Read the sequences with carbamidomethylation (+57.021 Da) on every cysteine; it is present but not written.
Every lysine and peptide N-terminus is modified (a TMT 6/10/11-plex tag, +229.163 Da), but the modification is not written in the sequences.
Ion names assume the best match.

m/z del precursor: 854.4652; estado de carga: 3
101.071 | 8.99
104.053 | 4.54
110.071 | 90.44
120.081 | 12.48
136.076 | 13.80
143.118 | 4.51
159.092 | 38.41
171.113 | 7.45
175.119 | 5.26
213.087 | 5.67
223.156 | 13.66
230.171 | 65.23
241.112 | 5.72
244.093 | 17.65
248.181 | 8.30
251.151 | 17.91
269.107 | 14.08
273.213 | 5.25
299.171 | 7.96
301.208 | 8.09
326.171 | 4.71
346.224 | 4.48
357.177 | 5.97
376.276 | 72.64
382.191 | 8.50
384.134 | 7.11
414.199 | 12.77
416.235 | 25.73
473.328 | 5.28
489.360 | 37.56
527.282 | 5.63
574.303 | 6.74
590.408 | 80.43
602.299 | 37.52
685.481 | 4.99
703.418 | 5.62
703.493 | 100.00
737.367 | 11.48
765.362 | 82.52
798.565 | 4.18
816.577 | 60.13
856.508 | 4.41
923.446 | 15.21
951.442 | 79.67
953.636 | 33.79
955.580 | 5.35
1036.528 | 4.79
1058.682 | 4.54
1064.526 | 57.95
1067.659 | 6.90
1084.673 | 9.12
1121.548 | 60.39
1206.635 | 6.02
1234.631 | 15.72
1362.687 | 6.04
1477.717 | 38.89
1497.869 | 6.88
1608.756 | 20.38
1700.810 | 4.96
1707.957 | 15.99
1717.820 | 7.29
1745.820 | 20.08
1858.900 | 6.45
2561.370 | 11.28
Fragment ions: 703.49 -> y4, 110.07 -> H immonium, 765.36 -> b5, 590.41 -> y3, 951.44 -> b6, 376.28 -> y1, 230.17 -> intact tag, 1121.55 -> b8, 816.58 -> y5, 1064.53 -> b7, 1477.72 -> b11, 159.09 -> W immonium, 489.36 -> y2, 602.30 -> b4, 953.64 -> y6, 416.24 -> b2, 1608.76 -> b12, 1745.82 -> b13, 251.15 -> int. HL, 244.09 -> int. QN(deam), 1234.63 -> b9, 923.45 -> a6, 269.11 -> int. MH, 136.08 -> Y immonium, 223.16 -> int. HL-CO, 414.20 -> int. GLQN(deam), 737.37 -> a5, 1084.67 -> y7, 101.07 -> Q immonium, 382.19 -> int. MHL, 301.21 -> b1, 299.17 -> int. GLQ, 171.11 -> int. LG, 1717.82 -> a13, 384.13 -> int. N(deam)MH, 1067.66 -> y7-NH3, 1497.87 -> y11, 574.30 -> a4, 1858.90 -> b14, 1362.69 -> b10, 1206.64 -> a9, 357.18 -> int. LQN(deam), 241.11 -> int. MH-CO, 273.21 -> a1, 685.48 -> y4-H2O, 1036.53 -> a7, 104.05 -> M immonium, 143.12 -> int. LG-CO, 798.57 -> y5-H2O
Proposed peptides:
1. ADGEYWLGLQN(deam)MHLLTLK 0.95
Mods: deamidation on N11 | Monoisotopic mass: 2560.3765 Da | Bond coverage: 16 of 17 | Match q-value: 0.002 | Organism: Homo sapiens | Neutral mass: 2560.374 Da | Order taken from the database: G3-E4

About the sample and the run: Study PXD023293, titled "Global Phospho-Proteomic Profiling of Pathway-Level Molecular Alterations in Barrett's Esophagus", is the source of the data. Biological source: Homo sapiens. Conditions of this sample: material: esophageal biopsy; multiplexed: Barrett's esophagus, paired adjacent normal and non-Barrett's control biopsies. Peptides were generated by digestion with trypsin. The instrument used was Q Exactive HF-X. Peaks come from MaxQuant's processed lists, in which most multiply charged fragments are given as 1+.